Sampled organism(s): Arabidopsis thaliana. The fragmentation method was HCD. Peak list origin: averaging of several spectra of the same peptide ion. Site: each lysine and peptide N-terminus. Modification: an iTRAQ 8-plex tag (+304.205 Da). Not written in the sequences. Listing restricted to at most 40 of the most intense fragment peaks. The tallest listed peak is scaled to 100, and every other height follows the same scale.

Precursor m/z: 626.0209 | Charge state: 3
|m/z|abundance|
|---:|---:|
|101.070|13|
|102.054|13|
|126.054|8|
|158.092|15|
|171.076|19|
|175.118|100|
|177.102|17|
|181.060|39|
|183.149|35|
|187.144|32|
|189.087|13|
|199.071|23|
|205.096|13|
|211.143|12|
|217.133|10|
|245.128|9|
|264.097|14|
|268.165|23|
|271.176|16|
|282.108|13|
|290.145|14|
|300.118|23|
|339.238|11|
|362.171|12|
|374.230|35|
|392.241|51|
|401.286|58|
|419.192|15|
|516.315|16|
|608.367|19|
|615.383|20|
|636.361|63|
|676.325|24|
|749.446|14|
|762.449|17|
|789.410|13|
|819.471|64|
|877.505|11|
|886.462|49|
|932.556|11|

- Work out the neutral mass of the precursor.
  1875.041 Da, obtained as 3 × (m/z − 1.00728).

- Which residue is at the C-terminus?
  That is arginine (R).

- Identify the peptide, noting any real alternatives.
  * SPFIQIPLGVTEDR [99%]

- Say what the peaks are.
  101.070 Q immonium, 102.054 E immonium, 158.092 y1-NH3, 175.118 y1, 268.165 int. PLG, 290.145 y2, 392.241 b1, 419.192 y3, 608.367 a3, 636.361 b3, 676.325 y6, 749.446 b4, 789.410 y7, 877.505 b5, 886.462 y8

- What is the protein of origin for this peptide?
  Magnesium-chelatase subunit ChlD, chloroplastic (CHLD, Q9SJE1), residues 175 to 188.